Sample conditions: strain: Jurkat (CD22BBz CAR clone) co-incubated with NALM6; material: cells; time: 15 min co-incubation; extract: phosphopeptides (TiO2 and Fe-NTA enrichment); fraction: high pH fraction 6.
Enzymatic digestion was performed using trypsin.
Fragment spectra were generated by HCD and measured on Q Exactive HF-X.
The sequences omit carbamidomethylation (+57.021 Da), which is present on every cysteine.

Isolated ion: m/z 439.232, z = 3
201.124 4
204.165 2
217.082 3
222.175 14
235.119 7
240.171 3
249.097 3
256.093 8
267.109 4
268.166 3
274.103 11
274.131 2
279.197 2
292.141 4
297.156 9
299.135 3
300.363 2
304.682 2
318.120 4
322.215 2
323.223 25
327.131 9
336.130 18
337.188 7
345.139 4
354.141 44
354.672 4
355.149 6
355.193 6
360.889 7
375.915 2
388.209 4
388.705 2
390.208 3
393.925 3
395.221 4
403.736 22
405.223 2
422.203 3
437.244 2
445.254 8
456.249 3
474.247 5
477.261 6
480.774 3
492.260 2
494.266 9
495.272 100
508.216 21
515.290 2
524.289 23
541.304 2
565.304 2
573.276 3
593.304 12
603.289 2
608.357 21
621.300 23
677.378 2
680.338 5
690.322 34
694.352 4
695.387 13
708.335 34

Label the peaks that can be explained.
201.124  internal LS
204.165  y2-H2O
217.082  b2
222.175  y2
235.119  internal HP
249.097  internal EH-H2O
256.093  internal GDT-H2O
267.109  internal EH
268.166  internal PGL
274.103  internal GDT
292.141  internal HPG
304.682  y6²⁺
323.223  y3
336.130  b3-H2O
345.139  internal GDTA
354.141  b3
354.672  b7²⁺
405.223  internal HPGL
477.261  y5-H2O
495.272  y5
508.216  b5
541.304  y11-H2O²⁺
593.304  a6
603.289  b6-H2O
608.357  y6
621.300  b6
677.378  y7-H2O
680.338  a7
690.322  b7-H2O
695.387  y7
708.335  b7

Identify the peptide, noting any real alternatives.
SEHPGLSIGDTAK(+4)
Confidence in the match: 0.99

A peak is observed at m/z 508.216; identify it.
The signal at m/z 508.216 is annotated b5: the first 5 residues (SEHPG), charge 1+.

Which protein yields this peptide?
High mobility group protein B2 (HMGB2, P26583), residues 115 to 127.